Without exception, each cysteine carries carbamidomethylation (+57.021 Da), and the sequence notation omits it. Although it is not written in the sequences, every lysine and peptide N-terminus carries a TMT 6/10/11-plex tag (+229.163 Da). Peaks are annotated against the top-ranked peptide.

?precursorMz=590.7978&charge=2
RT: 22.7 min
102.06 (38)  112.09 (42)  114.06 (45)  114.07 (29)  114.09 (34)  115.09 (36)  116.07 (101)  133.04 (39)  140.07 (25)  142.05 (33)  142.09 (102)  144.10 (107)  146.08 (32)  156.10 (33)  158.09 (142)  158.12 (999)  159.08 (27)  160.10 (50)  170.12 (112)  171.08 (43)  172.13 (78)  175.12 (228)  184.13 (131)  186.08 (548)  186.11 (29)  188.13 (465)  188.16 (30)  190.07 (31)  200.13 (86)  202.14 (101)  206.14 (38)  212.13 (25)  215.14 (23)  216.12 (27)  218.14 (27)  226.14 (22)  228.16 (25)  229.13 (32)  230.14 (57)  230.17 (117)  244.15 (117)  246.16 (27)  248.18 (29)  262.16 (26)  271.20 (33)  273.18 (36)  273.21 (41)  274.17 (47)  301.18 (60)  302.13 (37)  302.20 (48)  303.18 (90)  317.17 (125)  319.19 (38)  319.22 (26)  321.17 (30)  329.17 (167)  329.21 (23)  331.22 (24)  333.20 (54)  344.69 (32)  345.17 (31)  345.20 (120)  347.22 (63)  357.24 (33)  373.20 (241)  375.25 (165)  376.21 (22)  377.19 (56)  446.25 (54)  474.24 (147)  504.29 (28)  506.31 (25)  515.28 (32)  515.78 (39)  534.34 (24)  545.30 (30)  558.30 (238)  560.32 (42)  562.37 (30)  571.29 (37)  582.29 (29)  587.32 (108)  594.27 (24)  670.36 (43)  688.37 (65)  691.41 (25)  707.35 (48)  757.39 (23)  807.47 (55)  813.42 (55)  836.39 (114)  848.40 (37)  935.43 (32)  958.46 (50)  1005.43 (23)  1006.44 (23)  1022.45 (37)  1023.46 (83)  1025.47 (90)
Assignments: {"175.12": "y1 +R", "246.16": "y2 +A", "594.27": "y5 +TCS", "707.35": "y6 +L", "836.39": "y7 +E", "345.20": "b1 +D", "474.24": "b2 +E", "587.32": "b3 +L", "688.37": "b4 +T", "848.40": "b5 +C", "935.43": "b6 +S", "158.09": "y1-NH3", "229.13": "y2-NH3", "670.36": "b4-H2O", "446.25": "a2", "582.29": "precursor-NH3++", "102.06": "E immonium", "112.09": "R-NH3 immonium", "133.04": "C(cam) immonium", "230.17": "whole tag"}
Top hit: DELTCSAR (very strong)
PTMs: only the fixed ones
Precursor mass error: +4.5 ppm
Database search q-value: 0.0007
Protein match: Striated muscle-specific serine/threonine-protein kinase (Speg, Q62407)
Residues: 1053-1060
Stretches of unproven order: none

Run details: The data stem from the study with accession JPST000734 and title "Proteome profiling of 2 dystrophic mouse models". Origin (species): Mus musculus. The sample: strain: C57BL/6 background; material: tibialis anterior muscle; health: mixed: healthy and Duchenne muscular dystrophy models; time: 16 weeks of age; multiplexed genotypes: wild type, mdx, mdx52 (3 mice each); fraction: IEF fraction 29. Cleavage enzyme: trypsin. Instrument used: Q Exactive. Fragmentation used: HCD.